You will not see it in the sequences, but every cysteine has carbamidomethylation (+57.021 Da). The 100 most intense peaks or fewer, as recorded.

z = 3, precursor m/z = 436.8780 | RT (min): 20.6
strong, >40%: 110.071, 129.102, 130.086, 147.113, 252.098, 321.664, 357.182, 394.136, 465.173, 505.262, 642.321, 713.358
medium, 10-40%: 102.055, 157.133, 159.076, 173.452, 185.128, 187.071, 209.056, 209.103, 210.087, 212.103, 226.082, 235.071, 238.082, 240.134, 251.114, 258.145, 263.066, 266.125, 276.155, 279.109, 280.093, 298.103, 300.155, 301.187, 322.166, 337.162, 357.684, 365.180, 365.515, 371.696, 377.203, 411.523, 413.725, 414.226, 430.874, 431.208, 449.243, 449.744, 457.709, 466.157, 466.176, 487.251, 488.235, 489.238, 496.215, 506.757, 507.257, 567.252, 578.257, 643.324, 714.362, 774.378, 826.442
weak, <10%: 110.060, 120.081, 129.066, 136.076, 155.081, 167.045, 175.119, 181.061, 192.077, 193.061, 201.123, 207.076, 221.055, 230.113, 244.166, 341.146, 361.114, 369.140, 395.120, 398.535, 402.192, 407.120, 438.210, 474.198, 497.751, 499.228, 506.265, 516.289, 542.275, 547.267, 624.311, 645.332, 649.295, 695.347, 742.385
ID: N[Ammonia-loss]QADALAHQTEK (prob. 0.55) or NQ[Ammonia-loss]ADALAHQTEK (prob. 0.15)
Too few site-determining ions to place the modification firmly.
Neutral mass: 1307.612 Da
Explained peaks, assuming the first:
102.055: immonium E
110.071: immonium H
129.102: y1-H2O
130.086: y1-NH3
147.113: y1
157.133: int AL-CO
159.076: int AD-CO
185.128: int AL
187.071: int AD
209.056: b2-NH3
209.103: int AH
212.103: int QT-H2O
226.082: b2
230.113: int QT
258.145: y2-H2O
266.125: int HQ
276.155: y2
279.109: b3-H2O
280.093: b3-NH3
300.155: int DAL
321.664: y5 2+
322.166: y5 2+ iso1
337.162: int AHQ
357.182: y6 2+
357.684: y6 2+ iso1
377.203: y3
394.136: b4-H2O
395.120: b4-NH3
413.725: y7 2+
414.226: y7 2+ iso1
430.874: p-H2O 3+
431.208: p-H2O 3+ iso1
438.210: int AHQT
449.243: y8 2+
449.744: y8 2+ iso1
457.709: b9-H2O 2+
465.173: b5-H2O
466.157: b5-NH3
466.176: b5-H2O iso1
487.251: y4-H2O
488.235: y4-NH3
489.238: y4-NH3 iso1
496.215: int HQTE
497.751: y9-H2O 2+
505.262: y4
506.265: y4 iso1
506.757: y9 2+
507.257: y9 2+ iso1
542.275: y10 2+
578.257: b6-H2O
624.311: y5-H2O
642.321: y5
643.324: y5 iso1
649.295: b7-H2O
695.347: y6-H2O
713.358: y6
714.362: y6 iso1
826.442: y7

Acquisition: Species listed for the study: Sulfurospirillum multivorans and Sulfurospirillum cavolei NBRC 109482. Recorded for this sample: material: cells; extract: crude extract, short SDS gel cleanup. Proteins were digested with trypsin. Note that the data were acquired on Orbitrap Fusion with HCD fragmentation.